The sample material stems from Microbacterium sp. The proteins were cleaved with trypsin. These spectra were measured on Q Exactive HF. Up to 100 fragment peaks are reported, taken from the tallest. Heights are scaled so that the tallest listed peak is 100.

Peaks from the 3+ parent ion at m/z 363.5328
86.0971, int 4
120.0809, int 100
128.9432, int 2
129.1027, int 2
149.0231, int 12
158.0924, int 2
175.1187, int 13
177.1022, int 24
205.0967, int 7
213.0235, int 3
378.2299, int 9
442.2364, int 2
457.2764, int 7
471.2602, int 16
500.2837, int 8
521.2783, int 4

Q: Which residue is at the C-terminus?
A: Arginine [R].

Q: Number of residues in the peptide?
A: The peptide is 9 residues long.

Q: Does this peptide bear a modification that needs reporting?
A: The answer is no.

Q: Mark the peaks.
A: 175.1187 -> y1 +R | 500.2837 -> y4 +PVE | 378.2299 -> y6^2 +VR | 471.2602 -> y8^2 +GE | 205.0967 -> b2 +FG | 158.0924 -> y1-17 | 177.1022 -> a2 | 120.0809 -> F immonium

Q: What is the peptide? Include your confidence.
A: FGEVRPVER - 99%